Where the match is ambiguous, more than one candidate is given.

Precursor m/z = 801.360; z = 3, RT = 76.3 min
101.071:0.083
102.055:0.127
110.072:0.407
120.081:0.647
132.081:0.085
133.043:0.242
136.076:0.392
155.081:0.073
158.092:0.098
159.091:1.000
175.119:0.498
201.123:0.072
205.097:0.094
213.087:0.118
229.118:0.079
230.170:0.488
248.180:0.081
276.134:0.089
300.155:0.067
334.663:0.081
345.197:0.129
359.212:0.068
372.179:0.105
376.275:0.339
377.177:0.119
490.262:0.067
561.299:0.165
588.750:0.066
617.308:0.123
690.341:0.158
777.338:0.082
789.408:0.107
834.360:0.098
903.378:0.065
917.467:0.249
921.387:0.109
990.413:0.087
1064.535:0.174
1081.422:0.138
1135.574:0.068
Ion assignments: 175.119: y1; 377.177: y3; 490.262: y4; 561.299: y5; 690.341: y6; 789.408: y7; 917.467: y9; 1064.535: y10; 1135.574: y11; 345.197: b1; 617.308: b4; 777.338: b5; 834.360: b6; 921.387: b7; 1081.422: b8; 158.092: y1-NH3; 903.378: b7-H2O; 201.123: int. IS; 205.097: int. FG; 229.118: int. VE; 276.134: int. AFG; 300.155: int. AVE; 101.071: immonium Q; 102.055: immonium E; 120.081: immonium F; 133.043: immonium C(cam); 159.091: immonium W; 230.170: cleaved tag
Top hit: (tmt)-DQGSC(cam)GSC(cam)WAFGAVEAISDR [very strong]
Modified residues: a TMT 6/10/11-plex tag on the N-terminus, carbamidomethylation on C5 and carbamidomethylation on C8 | Elemental formula: C97[13C]4H153N28[15N]O35S2 | Theoretical neutral mass: 2401.0630 Da | Share of listed intensity explained: 74% | Bonds covered: 15 of 19 | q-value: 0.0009 | Protein: Cathepsin B (CTSB, P07858) | Measured neutral mass: 2401.058 Da | Order taken from the database: Q2-S4, G12-A13, S18-D19

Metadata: Biological source: Homo sapiens. The sample: run type: fraction series; material: corneal stroma tissue (surgical lenticule); clinical group: myopia; tmt channels: low myopia (3 pools) and high myopia (3 pools); fraction: fraction 5. The enzyme used for digestion was trypsin. Instrument used: Q Exactive. Fragmentation used: HCD.